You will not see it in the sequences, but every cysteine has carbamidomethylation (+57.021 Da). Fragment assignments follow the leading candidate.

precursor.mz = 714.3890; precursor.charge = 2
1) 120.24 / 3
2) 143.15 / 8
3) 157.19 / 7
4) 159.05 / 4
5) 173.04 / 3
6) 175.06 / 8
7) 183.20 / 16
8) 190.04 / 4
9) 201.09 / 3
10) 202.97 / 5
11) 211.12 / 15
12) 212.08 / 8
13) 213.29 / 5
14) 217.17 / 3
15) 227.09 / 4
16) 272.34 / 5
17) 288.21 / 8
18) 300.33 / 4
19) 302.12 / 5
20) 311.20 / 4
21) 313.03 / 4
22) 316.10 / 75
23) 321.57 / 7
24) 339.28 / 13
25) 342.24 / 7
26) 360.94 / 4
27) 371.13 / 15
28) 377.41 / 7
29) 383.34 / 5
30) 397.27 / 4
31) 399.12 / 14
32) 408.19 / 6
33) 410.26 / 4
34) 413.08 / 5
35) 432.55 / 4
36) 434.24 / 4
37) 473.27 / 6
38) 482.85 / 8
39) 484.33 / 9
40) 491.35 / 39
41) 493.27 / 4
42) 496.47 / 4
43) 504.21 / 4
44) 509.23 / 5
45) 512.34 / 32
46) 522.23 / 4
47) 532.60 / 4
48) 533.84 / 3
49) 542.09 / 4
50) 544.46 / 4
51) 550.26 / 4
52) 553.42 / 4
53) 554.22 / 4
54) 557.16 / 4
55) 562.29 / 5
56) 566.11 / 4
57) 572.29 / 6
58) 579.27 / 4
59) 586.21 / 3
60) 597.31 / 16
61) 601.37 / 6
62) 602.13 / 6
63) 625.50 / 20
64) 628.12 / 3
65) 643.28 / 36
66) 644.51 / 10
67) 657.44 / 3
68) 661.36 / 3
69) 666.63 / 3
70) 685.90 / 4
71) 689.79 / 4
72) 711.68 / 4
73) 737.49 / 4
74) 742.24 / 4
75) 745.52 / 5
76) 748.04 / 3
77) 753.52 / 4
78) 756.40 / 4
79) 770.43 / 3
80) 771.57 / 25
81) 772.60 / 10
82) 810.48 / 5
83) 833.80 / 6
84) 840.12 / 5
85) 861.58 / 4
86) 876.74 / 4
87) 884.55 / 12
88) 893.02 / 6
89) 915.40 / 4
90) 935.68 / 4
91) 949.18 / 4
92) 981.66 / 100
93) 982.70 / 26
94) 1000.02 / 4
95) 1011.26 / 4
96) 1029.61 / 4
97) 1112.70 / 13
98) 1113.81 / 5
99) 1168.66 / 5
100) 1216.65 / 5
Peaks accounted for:
| m/z | ion |
|---|---|
| 473.27 | y4 |
| 572.29 | y5 |
| 643.28 | y6 |
| 771.57 | y7 |
| 884.55 | y8 |
| 981.66 | y9 |
| 491.35 | y9++ |
| 1112.70 | y10 |
| 202.97 | b2 |
| 316.10 | b3 |
| 657.44 | b6 |
| 342.24 | y3-H2O |
| 288.21 | a3 |
| 772.60 | y7 iso1 |
| 982.70 | y9 iso1 |
| 1113.81 | y10 iso1 |
Interpretation: SDLMPLQAVLNAR (confidence 0.99)
Mods: none; Precursor error: +2.2 ppm; Cleavages seen: 8 of 12; Neutral mass: 1426.763 Da; Order not shown by the fragments: S1-D2, L10-R13

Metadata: Biological source: Methylorubrum extorquens PA1. The digest was prepared with trypsin. MS instrument: Orbitrap Fusion | fragmentation: HCD. Fragments were measured at unit resolution, so match them within 0.5 m/z.